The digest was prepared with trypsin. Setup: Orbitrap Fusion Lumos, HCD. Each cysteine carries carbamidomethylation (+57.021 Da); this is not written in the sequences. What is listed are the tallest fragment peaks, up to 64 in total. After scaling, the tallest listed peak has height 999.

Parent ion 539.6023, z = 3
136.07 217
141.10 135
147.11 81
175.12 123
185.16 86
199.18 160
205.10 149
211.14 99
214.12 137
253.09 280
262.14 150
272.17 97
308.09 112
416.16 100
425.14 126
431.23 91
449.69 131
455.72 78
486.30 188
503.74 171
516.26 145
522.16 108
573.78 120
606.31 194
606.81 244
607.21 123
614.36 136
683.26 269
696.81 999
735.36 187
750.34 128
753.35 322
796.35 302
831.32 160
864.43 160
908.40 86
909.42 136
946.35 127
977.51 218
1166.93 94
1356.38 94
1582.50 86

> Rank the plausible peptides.
FGSNPHIANTFQQR
Conf.: 99%
Next best: n/a

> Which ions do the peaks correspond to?
606.81 is y(10)(2+) isotope; 977.51 is y(8); 606.31 is y(10)(2+); 735.36 is y(13)(2+); 864.43 is y(7); 205.10 is b(2); 175.12 is y(1); 431.23 is y(3)

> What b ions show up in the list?
b2.

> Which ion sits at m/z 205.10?
m/z 205.10 is assigned as b(2), that is, the first 2 residues (FG), charge 1+.

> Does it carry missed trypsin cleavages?
None present.

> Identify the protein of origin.
Nitrilotriacetate monooxygenase component A (MSMEG_4085, A0QZM9), residues 400 to 413.